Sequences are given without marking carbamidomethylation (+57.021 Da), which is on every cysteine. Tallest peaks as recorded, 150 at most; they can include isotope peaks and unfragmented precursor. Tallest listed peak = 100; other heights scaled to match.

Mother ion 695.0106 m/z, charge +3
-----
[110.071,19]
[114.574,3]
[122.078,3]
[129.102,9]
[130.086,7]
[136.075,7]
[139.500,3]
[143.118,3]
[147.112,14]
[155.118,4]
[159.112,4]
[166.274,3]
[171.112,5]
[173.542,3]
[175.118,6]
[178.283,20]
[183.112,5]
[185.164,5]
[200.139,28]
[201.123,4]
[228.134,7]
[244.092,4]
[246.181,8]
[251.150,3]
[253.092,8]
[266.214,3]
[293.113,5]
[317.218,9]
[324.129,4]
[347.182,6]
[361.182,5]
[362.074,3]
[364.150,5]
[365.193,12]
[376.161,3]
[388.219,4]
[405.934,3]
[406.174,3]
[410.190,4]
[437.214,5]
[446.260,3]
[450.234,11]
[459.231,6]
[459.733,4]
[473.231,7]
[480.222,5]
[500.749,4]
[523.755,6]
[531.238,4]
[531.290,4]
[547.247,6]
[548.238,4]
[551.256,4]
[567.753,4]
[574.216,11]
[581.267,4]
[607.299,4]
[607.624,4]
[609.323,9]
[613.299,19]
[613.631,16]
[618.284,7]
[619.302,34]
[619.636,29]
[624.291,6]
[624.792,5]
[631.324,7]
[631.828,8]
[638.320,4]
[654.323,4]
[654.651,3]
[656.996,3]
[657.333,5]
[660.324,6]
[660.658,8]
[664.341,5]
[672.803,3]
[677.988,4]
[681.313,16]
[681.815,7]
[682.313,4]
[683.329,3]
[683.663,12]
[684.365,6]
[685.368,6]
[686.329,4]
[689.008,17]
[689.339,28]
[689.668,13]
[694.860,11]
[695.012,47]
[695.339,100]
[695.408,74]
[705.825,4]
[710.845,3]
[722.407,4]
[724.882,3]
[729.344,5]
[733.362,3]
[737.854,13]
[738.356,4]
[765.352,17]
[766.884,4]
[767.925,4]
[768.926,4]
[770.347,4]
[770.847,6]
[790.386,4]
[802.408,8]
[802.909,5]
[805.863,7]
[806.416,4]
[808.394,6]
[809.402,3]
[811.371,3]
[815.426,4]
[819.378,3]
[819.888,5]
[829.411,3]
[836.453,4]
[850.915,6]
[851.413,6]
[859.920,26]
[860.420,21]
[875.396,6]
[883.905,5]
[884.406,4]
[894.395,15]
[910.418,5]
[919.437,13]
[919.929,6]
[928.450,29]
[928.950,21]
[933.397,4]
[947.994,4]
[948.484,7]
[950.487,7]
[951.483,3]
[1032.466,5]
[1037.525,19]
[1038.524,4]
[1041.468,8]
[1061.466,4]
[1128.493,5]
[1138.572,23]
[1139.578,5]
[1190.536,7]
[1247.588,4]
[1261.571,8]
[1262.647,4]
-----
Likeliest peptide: NLHDALSGHTSNNIYEAVK
Posterior probability: 99%
Close rivals: nothing close
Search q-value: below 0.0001; Observed mass: 2082.010 Da
Peaks accounted for: 147.112 -> y1+, 246.181 -> y2+, 317.218 -> y3+, 159.112 -> y3++, 446.260 -> y4+, 609.323 -> y5+, 722.407 -> y6+, 836.453 -> y7+, 950.487 -> y8+, 1037.525 -> y9+, 1138.572 -> y10+, 638.320 -> y11++, 766.884 -> y14++, 802.408 -> y15++, 859.920 -> y16++, 928.450 -> y17++, 619.302 -> y17+++, 656.996 -> y18+++, 228.134 -> b2+, 365.193 -> b3+, 480.222 -> b4+, 551.256 -> b5+, 664.341 -> b6+, 808.394 -> b8+, 473.231 -> b9++, 523.755 -> b10++, 624.291 -> b12++, 681.313 -> b13++, 737.854 -> b14++, 819.378 -> b15++, 883.905 -> b16++, 129.102 -> y1-H2O+, 130.086 -> y1-NH3+, 850.915 -> y16-H2O++, 347.182 -> b3-H2O+, 733.362 -> b7-H2O+, 790.386 -> b8-H2O+, 672.803 -> b13-NH3++, 729.344 -> b14-NH3++, 875.396 -> b16-NH3++, 910.418 -> b17-H2O++, 200.139 -> a2+, 689.008 -> prec-H2O+++, 689.339 -> prec-NH3+++, 695.012 -> prec+++, 143.118 -> internal AV-CO, 171.112 -> internal AV, 183.112 -> internal LS-H2O, 201.123 -> internal LS, 251.150 -> internal LH, 253.092 -> internal HD, 293.113 -> internal YE, 324.129 -> internal HDA, 364.150 -> internal YEA, 437.214 -> internal LHDA, 110.071 -> imm. H, 136.075 -> imm. Y, 619.636 -> y17+++ isotope, 624.792 -> b12++ isotope, 657.333 -> y18+++ isotope, 681.815 -> b13++ isotope, 682.313 -> b13++ 2nd isotope, 689.668 -> prec-NH3+++ isotope, 738.356 -> b14++ isotope, 802.909 -> y15++ isotope, 809.402 -> b8+ isotope, 851.413 -> y16-H2O++ isotope, 860.420 -> y16++ isotope, 884.406 -> b16++ isotope, 928.950 -> y17++ isotope, 951.483 -> y8+ isotope, 1038.524 -> y9+ isotope, 1139.578 -> y10+ isotope

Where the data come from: Origin (species): Homo sapiens. Sample details: strain: U2OS; material: cells; genotype: overexpression of TMEM55B-GFP; extract: GFP immunoprecipitation, gel bands. Digest: trypsin. Instrument = Orbitrap Fusion Lumos; fragmentation = HCD.